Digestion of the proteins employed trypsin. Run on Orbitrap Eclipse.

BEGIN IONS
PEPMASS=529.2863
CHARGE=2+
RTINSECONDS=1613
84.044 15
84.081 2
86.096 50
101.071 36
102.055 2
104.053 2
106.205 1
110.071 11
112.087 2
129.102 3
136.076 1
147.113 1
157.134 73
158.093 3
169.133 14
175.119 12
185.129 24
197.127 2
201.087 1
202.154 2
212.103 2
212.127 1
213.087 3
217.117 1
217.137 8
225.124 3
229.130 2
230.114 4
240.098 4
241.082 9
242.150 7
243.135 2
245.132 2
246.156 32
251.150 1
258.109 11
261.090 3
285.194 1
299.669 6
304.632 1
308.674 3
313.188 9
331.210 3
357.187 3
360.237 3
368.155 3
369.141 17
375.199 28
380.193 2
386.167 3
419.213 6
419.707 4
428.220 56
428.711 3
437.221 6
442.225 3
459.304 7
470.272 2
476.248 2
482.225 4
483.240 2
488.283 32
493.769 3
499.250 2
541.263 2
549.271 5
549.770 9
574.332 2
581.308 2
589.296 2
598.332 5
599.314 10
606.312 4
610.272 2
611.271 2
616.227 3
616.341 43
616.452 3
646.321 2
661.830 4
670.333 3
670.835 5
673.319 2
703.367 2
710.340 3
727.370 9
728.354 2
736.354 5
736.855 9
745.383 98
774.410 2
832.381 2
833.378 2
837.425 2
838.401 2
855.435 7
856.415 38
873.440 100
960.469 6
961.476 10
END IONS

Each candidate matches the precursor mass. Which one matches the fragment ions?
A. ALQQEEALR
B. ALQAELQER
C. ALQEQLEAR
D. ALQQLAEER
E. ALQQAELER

C, namely ALQEQLEAR. How many b and y ions match? 8 for A, 7 for B, 13 for C, 7 for D and 7 for E.

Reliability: 0.99
Labelled peaks:
| m/z | ion |
|---|---|
| 84.044 | imm. E-H2O |
| 86.096 | imm. L/I |
| 101.071 | imm. Q |
| 102.055 | imm. E |
| 112.087 | imm. R-NH3 |
| 157.134 | a2 |
| 158.093 | y1-NH3 |
| 175.119 | y1 |
| 185.129 | b2 |
| 201.087 | int. EA |
| 225.124 | int. LE-H2O |
| 229.130 | y2-NH3 |
| 230.114 | int. QE-CO |
| 240.098 | int. QE-H2O |
| 242.150 | int. LQ |
| 243.135 | int. LE |
| 246.156 | y2 |
| 258.109 | int. QE |
| 285.194 | a3 |
| 299.669 | y5-H2O++ |
| 308.674 | y5++ |
| 313.188 | b3 |
| 357.187 | y3-H2O |
| 368.155 | int. QEQ-H2O |
| 375.199 | y3 |
| 386.167 | int. QEQ |
| 428.220 | y7-H2O++ |
| 428.711 | y7-NH3++ |
| 437.221 | y7++ |
| 442.225 | b4 |
| 470.272 | y4-H2O |
| 488.283 | y4 |
| 493.769 | y8++ |
| 499.250 | int. LQEQ |
| 598.332 | y5-H2O |
| 599.314 | y5-NH3 |
| 616.341 | y5 |
| 727.370 | y6-H2O |
| 728.354 | y6-NH3 |
| 745.383 | y6 |
| 855.435 | y7-H2O |
| 856.415 | y7-NH3 |
| 873.440 | y7 |
Apparently also in the isolation window: LMELHGEAEDVGRK, charge 3, m/z 528.60; its peaks: y1 147.113, b2 245.132, y3 360.237, y4 459.304, y5 574.332, y7 774.410, y9 960.469